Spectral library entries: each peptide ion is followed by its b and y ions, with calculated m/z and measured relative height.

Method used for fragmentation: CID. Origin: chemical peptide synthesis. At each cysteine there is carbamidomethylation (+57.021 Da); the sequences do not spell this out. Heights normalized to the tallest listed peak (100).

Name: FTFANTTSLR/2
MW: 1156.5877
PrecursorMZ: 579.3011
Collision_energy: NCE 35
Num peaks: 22
175.119 3 y1
249.123 24 b2
288.203 4 y2
289.169 1 y5(2+)
346.190 1 y6(2+)
375.235 17 y3
381.709 1 y7(2+)
396.192 7 b3
455.243 48 y8(2+)
467.229 17 b4
476.283 21 y4
505.767 8 y9(2+)
577.330 1 y5
581.272 1 b5
682.320 5 b6
691.373 60 y6
762.410 48 y7
783.367 3 b7
870.399 1 b8
909.479 100 y8
983.483 2 b9
1010.527 4 y9

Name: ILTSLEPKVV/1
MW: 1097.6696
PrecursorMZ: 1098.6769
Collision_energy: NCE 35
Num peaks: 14
328.223 1 b3
345.250 1 y3
415.255 1 b4
442.302 27 y4
528.339 1 b5
571.345 2 y5
657.382 10 b6
684.429 2 y6
754.435 1 b7
771.461 3 y7
872.509 5 y8
882.529 7 b8
981.598 100 b9
985.593 1 y9

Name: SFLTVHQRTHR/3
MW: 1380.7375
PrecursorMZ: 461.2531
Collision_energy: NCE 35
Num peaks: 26
156.593 1 y2(2+)
175.119 5 y1
207.116 77 y3(2+)
235.108 35 b2
285.167 15 y4(2+)
312.178 1 y2
343.187 1 b6(2+)
348.192 8 b3
349.196 12 y5(2+)
407.216 1 b7(2+)
413.226 2 y3
417.726 26 y6(2+)
449.239 26 b4
467.260 12 y7(2+)
485.267 1 b8(2+)
517.784 100 y8(2+)
535.791 1 b9(2+)
548.308 36 b5
569.327 1 y4
604.320 10 b10(2+)
647.860 6 y10(2+)
685.367 3 b6
697.385 1 y5
813.425 1 b7
969.526 1 b8
1070.574 1 b9

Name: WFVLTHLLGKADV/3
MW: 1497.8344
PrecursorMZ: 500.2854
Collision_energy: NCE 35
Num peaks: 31
233.113 1 y2
245.137 1 y5(2+)
301.679 1 y6(2+)
304.150 1 y3
334.155 20 b2
358.221 4 y7(2+)
392.711 2 b6(2+)
426.751 12 y8(2+)
432.245 2 y4
433.223 7 b3
449.253 4 b7(2+)
477.274 19 y9(2+)
489.267 51 y5
505.795 1 b8(2+)
533.816 22 y10(2+)
534.305 16 b9(2+)
546.307 1 b4
583.351 100 y11(2+)
598.353 3 b10(2+)
602.351 21 y6
633.872 1 b11(2+)
647.355 1 b5
656.885 51 y12(2+)
691.385 4 b12(2+)
715.435 6 y7
784.414 2 b6
852.494 1 y8
897.498 1 b7
953.541 1 y9
1066.625 1 y10
1067.604 1 b9

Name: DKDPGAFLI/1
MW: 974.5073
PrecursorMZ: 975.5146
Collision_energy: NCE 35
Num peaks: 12
359.156 1 b3
392.254 1 y3
456.209 1 b4
463.292 1 y4
513.230 2 b5
520.313 1 y5
584.267 16 b6
617.366 100 y6
731.336 46 b7
732.393 18 y7
844.420 90 b8
860.488 15 y8

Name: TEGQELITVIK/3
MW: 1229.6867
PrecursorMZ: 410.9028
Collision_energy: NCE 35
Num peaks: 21
147.113 6 y1
180.136 1 y3(2+)
230.660 2 y4(2+)
231.098 44 b2
260.197 7 y2
287.202 4 y5(2+)
288.119 2 b3
343.744 7 y6(2+)
359.265 6 y3
416.178 10 b4
460.313 22 y4
472.295 4 y8(2+)
500.806 30 y9(2+)
545.220 100 b5
565.327 5 y10(2+)
573.397 55 y5
658.304 16 b6
686.481 4 y6
771.388 2 b7
815.524 2 y7
971.504 1 b9

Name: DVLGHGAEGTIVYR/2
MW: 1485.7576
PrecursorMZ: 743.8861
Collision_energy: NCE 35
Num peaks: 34
215.103 1 b2
328.187 1 b3
338.182 5 y2
385.208 1 b4
390.188 1 b8(2+)
419.227 1 y7(2+)
437.251 7 y3
469.222 1 b10(2+)
483.256 1 y9(2+)
522.267 18 b5
525.764 1 b11(2+)
550.335 4 y4
551.786 44 y10(2+)
575.299 1 b12(2+)
579.289 10 b6
580.296 34 y11(2+)
636.838 45 y12(2+)
650.326 11 b7
651.382 4 y5
656.830 1 b13(2+)
686.373 22 y13(2+)
708.404 28 y6
779.368 12 b8
836.390 3 b9
837.446 25 y7
908.484 23 y8
937.437 3 b10
965.505 100 y9
1050.521 5 b11
1102.564 12 y10
1149.590 8 b12
1159.585 21 y11
1272.670 3 y12
1312.653 4 b13

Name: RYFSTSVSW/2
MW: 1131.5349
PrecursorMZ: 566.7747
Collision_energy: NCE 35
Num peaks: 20
205.097 27 y1
277.640 1 b4(2+)
292.129 69 y2
320.172 1 b2
328.164 1 b5(2+)
371.680 1 b6(2+)
391.198 4 y3
421.214 2 b7(2+)
464.730 10 b8(2+)
467.240 5 b3
478.230 7 y4
554.272 4 b4
579.277 2 y5
655.320 8 b5
666.309 3 y6
742.352 8 b6
813.378 2 y7
841.420 100 b7
928.452 60 b8
976.441 1 y8

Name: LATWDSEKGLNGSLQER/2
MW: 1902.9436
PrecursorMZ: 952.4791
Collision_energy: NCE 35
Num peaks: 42
286.176 1 b3
304.162 3 y2
432.220 5 y3
466.230 2 b8(2+)
472.255 1 b4
487.257 1 y9(2+)
545.304 5 y4
551.282 3 b10(2+)
551.304 3 y10(2+)
587.282 8 b5
615.826 2 y11(2+)
632.336 7 y5
659.341 10 y12(2+)
674.314 2 b6
680.331 1 b13(2+)
689.358 27 y6
716.855 8 y13(2+)
736.873 1 b14(2+)
800.902 5 b15(2+)
803.357 47 b7
803.401 47 y7
809.895 22 y14(2+)
860.418 43 y15(2+)
865.423 2 b16(2+)
895.937 12 y16(2+)
916.485 22 y8
931.452 9 b8
973.506 100 y9
988.473 8 b9
1101.557 63 b10
1101.601 63 y10
1215.600 8 b11
1230.644 16 y11
1272.622 3 b12
1317.676 42 y12
1359.654 2 b13
1432.703 16 y13
1472.738 3 b14
1600.797 4 b15
1618.782 2 y14
1719.830 1 y15
1729.839 7 b16

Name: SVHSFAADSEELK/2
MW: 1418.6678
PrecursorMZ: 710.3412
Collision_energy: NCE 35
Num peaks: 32
260.197 4 y2
315.156 1 b6(2+)
324.167 9 b3
360.674 1 y6(2+)
389.239 2 y3
396.193 1 y7(2+)
408.188 1 b8(2+)
411.199 6 b4
431.711 1 y8(2+)
451.704 1 b9(2+)
505.245 1 y9(2+)
516.225 1 b10(2+)
518.282 1 y4
548.761 1 y10(2+)
558.267 4 b5
580.746 1 b11(2+)
605.314 15 y5
617.291 100 y11(2+)
629.304 10 b6
637.288 1 b12(2+)
666.825 1 y12(2+)
720.341 7 y6
791.378 16 y7
815.368 8 b8
862.415 29 y8
902.400 2 b9
1009.484 26 y9
1031.443 2 b10
1096.516 42 y10
1160.485 8 b11
1233.575 4 y11
1273.570 5 b12

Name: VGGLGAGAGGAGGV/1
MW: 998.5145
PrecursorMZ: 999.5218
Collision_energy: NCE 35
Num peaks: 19
327.203 1 b4
360.188 6 y5
384.224 1 b5
417.209 10 y6
455.261 2 b6
488.246 13 y7
512.283 6 b7
545.268 73 y8
583.320 19 b8
616.305 28 y9
640.341 11 b9
673.326 100 y10
697.363 18 b10
768.400 84 b11
786.410 20 y11
825.421 52 b12
843.432 95 y12
882.443 77 b13
900.453 21 y13